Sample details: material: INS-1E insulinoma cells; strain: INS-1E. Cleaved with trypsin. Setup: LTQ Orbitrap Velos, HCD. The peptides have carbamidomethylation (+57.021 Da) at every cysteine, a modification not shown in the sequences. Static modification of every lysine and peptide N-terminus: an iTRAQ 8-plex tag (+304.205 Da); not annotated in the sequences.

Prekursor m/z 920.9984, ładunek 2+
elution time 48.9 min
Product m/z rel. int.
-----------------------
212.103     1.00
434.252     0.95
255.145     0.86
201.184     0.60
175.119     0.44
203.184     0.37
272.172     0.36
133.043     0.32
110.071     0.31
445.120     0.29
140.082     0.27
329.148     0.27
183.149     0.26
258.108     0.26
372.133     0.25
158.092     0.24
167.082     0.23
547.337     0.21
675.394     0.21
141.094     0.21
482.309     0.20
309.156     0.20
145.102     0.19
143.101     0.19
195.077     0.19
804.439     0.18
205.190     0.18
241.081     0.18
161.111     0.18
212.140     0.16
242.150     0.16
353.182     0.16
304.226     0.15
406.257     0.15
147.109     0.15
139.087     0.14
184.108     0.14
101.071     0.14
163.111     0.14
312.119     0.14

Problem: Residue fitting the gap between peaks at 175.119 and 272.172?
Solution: A residue mass of 97.053, that of proline (P), matches the observed gap of 97.053.

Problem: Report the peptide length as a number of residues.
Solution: The peptide has 13 residues.

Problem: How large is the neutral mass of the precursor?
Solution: M = (m/z − 1.00728) × 2 = 1839.982 Da.

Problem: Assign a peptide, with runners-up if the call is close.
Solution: ELQEALCPNPLPR
How sure: 99%
Other contenders: n/a

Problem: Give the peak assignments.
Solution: y1 = 175.119 | y2 = 272.172 | y4 = 482.309 | b1 = 434.252 | b2 = 547.337 | b3 = 675.394 | b4 = 804.439 | y1-17 = 158.092 | y2-17 = 255.145 | a1 = 406.257 | int. PNP = 309.156 | int. QEA = 329.148 | int. CPN = 372.133 | immonium Q = 101.071 | immonium C(cam) = 133.043